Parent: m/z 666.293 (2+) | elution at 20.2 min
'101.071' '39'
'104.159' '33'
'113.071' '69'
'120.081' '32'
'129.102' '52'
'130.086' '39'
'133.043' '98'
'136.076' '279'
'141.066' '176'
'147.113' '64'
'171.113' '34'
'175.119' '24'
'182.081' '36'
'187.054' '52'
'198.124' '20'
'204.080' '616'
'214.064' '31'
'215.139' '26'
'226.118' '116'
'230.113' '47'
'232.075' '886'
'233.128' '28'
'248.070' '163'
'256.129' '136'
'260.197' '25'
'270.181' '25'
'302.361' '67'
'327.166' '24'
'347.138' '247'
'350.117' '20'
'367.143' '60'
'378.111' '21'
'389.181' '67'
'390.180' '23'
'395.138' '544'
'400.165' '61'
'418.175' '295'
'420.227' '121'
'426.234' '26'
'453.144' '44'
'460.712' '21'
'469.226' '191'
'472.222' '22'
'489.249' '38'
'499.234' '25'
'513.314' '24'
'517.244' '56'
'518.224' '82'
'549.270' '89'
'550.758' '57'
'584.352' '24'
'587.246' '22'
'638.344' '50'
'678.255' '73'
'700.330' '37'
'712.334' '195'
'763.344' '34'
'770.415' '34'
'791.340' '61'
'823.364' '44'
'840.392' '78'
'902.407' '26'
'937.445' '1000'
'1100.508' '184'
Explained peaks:
937.45 → y7
232.08 → b2
204.08 → a2
395.14 → b3
136.08 → immonium Y
712.33 → y5
469.23 → y7²⁺
1100.51 → y8
420.23 → y3
226.12 → int PQ
133.04 → a1
549.27 → y4
518.22 → int PQYE
840.39 → y6
678.26 → int PQYEC[Carbamidomethyl]
389.18 → int YPQ
147.11 → y1
791.34 → int PQYEC[Carbamidomethyl]I
367.14 → a3
550.76 → y8²⁺
129.10 → y1-H2O
453.14 → int YEC[Carbamidomethyl]
823.36 → y6-NH3
101.07 → immonium Q
130.09 → y1-NH3
214.06 → b2-H2O
260.20 → y2
460.71 → y7-NH3²⁺
198.12 → int PQ-CO
Best hit: C[Carbamidomethyl]AYPQYEC[Carbamidomethyl]IK, probability 99%
Elemental formula: C58H86N14O18S2
Theoretical neutral mass: 1330.5686 Da
Intensity explained: 72%
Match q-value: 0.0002
Precursor neutral mass: 1330.571 Da

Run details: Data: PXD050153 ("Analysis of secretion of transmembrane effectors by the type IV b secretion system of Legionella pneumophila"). The specimen is from Legionella pneumophila. Protein cleavage by trypsin. Acquisition: HCD on Q Exactive.